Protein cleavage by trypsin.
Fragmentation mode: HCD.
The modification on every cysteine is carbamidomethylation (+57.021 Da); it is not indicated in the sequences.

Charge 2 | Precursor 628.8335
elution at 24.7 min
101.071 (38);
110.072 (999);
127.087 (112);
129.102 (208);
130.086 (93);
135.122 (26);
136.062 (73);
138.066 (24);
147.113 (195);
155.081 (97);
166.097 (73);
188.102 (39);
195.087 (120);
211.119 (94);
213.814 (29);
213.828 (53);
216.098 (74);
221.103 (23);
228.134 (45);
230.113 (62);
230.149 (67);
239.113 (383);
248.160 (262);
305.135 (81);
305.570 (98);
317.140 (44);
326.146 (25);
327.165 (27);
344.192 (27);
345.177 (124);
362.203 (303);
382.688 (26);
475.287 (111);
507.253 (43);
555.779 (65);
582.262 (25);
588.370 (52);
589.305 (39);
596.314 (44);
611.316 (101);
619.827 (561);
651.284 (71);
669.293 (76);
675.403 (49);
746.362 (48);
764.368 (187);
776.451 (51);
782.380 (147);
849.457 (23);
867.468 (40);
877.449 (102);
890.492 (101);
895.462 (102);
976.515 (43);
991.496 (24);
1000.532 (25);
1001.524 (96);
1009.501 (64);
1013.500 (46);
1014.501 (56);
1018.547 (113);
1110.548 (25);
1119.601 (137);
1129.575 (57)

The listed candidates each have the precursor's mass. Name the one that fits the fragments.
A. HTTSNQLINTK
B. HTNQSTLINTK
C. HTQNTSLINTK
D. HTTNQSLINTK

HTQNTSLINTK (C). Counting the matched b and y ions gives 14 for A, 15 for B, 18 for C and 16 for D.

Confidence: 0.99
Labelled peaks: 101.07 is imm(Q); 110.07 is imm(H); 129.10 is y1-H2O; 130.09 is y1-NH3; 147.11 is y1; 188.10 is int NT-CO; 211.12 is a2; 216.10 is int NT; 221.10 is b2-H2O; 228.13 is int IN; 230.11 is int TQ; 230.15 is y2-H2O; 239.11 is b2; 248.16 is y2; 326.15 is b6-H2O^2; 344.19 is y3-H2O; 345.18 is y3-NH3; 362.20 is y3; 382.69 is b7-H2O^2; 475.29 is y4; 555.78 is b10^2; 582.26 is b5; 588.37 is y5; 619.83 is parent-H2O^2; 651.28 is b6-H2O; 669.29 is b6; 675.40 is y6; 764.37 is b7-H2O; 776.45 is y7; 782.38 is b7; 867.47 is a8; 877.45 is b8-H2O; 890.49 is y8; 895.46 is b8; 991.50 is b9-H2O; 1000.53 is y9-H2O; 1001.52 is y9-NH3; 1009.50 is b9; 1018.55 is y9; 1110.55 is b10; 1119.60 is y10